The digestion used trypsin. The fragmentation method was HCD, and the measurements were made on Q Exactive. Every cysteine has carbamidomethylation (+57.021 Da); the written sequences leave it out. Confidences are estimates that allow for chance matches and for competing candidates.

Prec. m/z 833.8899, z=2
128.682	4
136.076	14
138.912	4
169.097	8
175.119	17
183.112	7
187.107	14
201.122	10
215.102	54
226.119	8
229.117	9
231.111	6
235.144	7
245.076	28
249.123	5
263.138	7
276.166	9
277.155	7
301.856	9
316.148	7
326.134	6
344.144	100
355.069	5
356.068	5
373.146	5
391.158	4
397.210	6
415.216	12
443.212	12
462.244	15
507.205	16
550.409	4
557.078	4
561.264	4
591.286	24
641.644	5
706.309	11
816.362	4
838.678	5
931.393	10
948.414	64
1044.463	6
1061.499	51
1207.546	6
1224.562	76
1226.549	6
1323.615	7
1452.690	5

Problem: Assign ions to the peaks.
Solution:
136.076	immonium Y
175.119	y1+
187.107	a2+
201.122	EV-CO internal
215.102	b2+
229.117	EV internal
235.144	VY-CO internal
245.076	DE internal
263.138	VY internal
276.166	y2+
277.155	YL internal
316.148	a3+
326.134	b3-H2O+
344.144	b3+
415.216	a4+
443.212	b4+
462.244	y3+
507.205	DEVY internal
591.286	y4+
706.309	y5+
931.393	y7-NH3+
948.414	y7+
1044.463	y8-NH3+
1061.499	y8+
1224.562	y9+

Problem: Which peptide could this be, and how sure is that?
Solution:
1. VDEVYLNQDEWTR - high, 99%

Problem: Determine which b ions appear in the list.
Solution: b2, b3 and b4.

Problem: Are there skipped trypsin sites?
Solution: No missed sites.

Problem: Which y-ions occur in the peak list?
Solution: y1, y2, y3, y4, y5, y7, y8 and y9.